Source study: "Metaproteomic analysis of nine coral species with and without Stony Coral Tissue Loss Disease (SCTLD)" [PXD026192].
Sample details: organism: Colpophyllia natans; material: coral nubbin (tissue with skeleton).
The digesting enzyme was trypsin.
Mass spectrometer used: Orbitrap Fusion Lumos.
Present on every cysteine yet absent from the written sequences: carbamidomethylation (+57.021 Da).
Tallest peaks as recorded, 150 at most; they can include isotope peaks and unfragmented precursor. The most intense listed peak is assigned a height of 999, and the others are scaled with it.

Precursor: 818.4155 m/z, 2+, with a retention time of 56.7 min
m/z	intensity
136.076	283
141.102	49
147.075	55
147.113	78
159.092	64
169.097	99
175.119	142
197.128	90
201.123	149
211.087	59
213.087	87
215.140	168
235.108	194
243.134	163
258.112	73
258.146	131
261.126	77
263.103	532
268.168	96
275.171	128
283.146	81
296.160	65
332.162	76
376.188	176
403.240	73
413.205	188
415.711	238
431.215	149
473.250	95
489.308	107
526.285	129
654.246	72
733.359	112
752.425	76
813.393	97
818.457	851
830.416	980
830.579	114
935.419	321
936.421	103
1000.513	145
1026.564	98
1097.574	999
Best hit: DFLYPAVPPYPGSGR (prob. 98%)
Modified residues: none
Molecular formula: C78H110N18O21
Explained intensity: 55%
Bond coverage: 8 of 14
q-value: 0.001
Observed mass: 1634.816 Da
Marked peaks: [(136.076, "immonium Y"), (141.102, "PA-CO internal"), (169.097, "PA internal"), (175.119, "y1"), (197.128, "VP internal"), (235.108, "a2"), (263.103, "b2"), (268.168, "PAV internal"), (332.162, "YPA internal"), (376.188, "b3"), (415.711, "y8^2+"), (473.250, "y5"), (733.359, "y7"), (813.393, "y8-NH3"), (830.416, "y8"), (1000.513, "b9"), (1097.574, "y11")]